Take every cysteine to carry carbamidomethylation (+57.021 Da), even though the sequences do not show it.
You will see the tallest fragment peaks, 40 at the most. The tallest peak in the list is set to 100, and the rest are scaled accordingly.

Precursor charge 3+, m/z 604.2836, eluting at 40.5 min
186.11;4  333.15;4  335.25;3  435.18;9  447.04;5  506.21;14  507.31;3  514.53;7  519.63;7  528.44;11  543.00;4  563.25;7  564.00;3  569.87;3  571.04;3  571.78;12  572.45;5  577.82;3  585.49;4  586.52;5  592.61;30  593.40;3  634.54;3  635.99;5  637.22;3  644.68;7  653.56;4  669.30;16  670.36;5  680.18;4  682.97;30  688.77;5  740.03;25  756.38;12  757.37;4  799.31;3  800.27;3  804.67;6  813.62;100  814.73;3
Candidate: GQFNPIHNFSYAMER, 0.99
Modifications: none | Chemical formula: C81H115N23O23S | Calculated mass: 1809.8257 Da | Explained intensity: 66% | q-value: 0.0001 | Protein match: Mitochondrial SSU ribosomal protein (Tb11.02.0130, Q386Q7) | Precursor neutral mass: 1809.829 Da
Labelled peaks: 435.18 = y3; 506.21 = y4; 669.30 = y5; 756.38 = y6; 577.82 = y9²⁺; 682.97 = y11²⁺; 740.03 = y12²⁺; 813.62 = y13²⁺; 186.11 = b2; 333.15 = b3; 528.44 = b9²⁺; 571.78 = b10²⁺; 688.77 = b12²⁺; 507.31 = y4 iso1; 670.36 = y5 iso1; 757.37 = y6 iso1

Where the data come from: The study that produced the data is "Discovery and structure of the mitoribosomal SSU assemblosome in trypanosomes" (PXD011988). Sample species: Trypanosoma brucei brucei TREU927. The sample: strain: TREU927; material: affinity-purified mitoribosomal small subunit assembly intermediate. Digestion enzyme: trypsin. Note that the instrument was LTQ Orbitrap Elite. MS2 resolution: low (0.5 m/z tolerance).